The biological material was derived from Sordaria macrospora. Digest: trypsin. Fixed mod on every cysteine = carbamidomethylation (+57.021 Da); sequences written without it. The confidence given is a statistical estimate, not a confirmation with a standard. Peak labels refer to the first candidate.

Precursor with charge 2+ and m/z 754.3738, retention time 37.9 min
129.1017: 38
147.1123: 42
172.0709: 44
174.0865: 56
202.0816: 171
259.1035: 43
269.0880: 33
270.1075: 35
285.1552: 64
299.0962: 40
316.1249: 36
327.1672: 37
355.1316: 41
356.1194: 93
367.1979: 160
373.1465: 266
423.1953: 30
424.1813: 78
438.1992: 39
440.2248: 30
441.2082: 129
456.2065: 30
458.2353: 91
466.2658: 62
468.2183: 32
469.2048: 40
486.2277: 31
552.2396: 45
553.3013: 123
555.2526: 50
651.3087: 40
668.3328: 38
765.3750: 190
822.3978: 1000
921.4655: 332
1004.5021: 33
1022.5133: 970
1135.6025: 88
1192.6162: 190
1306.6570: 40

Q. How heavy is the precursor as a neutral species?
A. 1506.733 Da, which is the difference m/z − 1.00728 multiplied by 2.

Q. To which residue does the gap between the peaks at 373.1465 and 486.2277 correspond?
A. Measured gap 113.0812 versus residue mass 113.0841: a match to leucine or isoleucine (L/I).

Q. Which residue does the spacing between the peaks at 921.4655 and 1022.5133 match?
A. Peak-to-peak difference 101.0478; matches threonine (T), residue mass 101.0477.

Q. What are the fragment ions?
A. 147.11 y1, 367.20 y3, 466.27 y4, 553.30 y5, 765.38 y7, 822.40 y8, 921.47 y9, 1022.51 y10, 1135.60 y11, 1192.62 y12, 1306.66 y13, 202.08 b2, 316.12 b3, 373.15 b4, 486.23 b5, 129.10 y1-H2O, 1004.50 y10-H2O, 299.10 b3-NH3, 355.13 b4-H2O, 356.12 b4-NH3, 468.22 b5-H2O, 469.20 b5-NH3, 174.09 a2, 458.24 a5, 172.07 internal NG, 259.10 internal SNG, 270.11 internal GPD, 285.16 internal NGI, 456.21 internal PDSVG

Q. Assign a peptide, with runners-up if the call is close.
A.
#1 NSNGITVGPDSVGYK (secure, 99%)